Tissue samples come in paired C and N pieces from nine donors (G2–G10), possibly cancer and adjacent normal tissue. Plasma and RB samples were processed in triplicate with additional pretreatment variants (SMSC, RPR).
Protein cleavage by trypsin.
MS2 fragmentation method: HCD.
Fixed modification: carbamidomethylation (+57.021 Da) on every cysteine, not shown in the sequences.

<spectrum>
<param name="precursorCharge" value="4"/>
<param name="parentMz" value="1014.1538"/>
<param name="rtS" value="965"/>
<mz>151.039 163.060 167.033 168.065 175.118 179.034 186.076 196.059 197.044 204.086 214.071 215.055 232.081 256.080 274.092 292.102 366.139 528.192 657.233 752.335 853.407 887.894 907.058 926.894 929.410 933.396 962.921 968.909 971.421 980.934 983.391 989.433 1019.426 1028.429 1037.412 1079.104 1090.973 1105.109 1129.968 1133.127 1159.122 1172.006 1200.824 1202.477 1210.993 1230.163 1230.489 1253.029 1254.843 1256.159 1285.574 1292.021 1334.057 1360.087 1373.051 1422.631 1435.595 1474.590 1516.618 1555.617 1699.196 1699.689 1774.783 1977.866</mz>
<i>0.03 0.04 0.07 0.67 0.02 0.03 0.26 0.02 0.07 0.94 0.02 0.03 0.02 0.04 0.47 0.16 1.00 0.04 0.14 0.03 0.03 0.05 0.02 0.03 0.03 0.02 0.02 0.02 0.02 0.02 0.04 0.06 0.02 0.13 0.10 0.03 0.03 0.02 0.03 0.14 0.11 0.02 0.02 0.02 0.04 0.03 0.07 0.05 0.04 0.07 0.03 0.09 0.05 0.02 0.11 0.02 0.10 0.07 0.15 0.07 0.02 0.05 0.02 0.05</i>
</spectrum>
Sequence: N(+2278.81)HTHGACLVECPSHR (fairly confident, 90%)
Calculated monoisotopic mass: 4052.5880 Da
Error: -0.5 ppm
Intensity explained: 65%
Measured neutral mass: 4052.586 Da
Residues the ladder does not order: N1-T3, G5-H14
Fragment assignments: 366.139 [oxonium HexHexNAc]; 204.086 [oxonium HexNAc]; 168.065 [oxonium HexNAc-2H2O]; 274.092 [oxonium NeuAc-H2O]; 186.076 [oxonium HexNAc-H2O]; 292.102 [oxonium NeuAc]; 657.233 [oxonium HexHexNAcNeuAc]; 989.433 [Y1^2]; 1977.866 [Y1]; 887.894 [Y0^2]; 1334.057 [Y5^2]; 1253.029 [Y4^2]; 528.192 [oxonium Hex2HexNAc]; 1090.973 [Y2^2]; 1285.574 [y11]; 1422.631 [y12]; 175.118 [y1]; 1774.783 [Y0]; 1172.006 [Y3^2]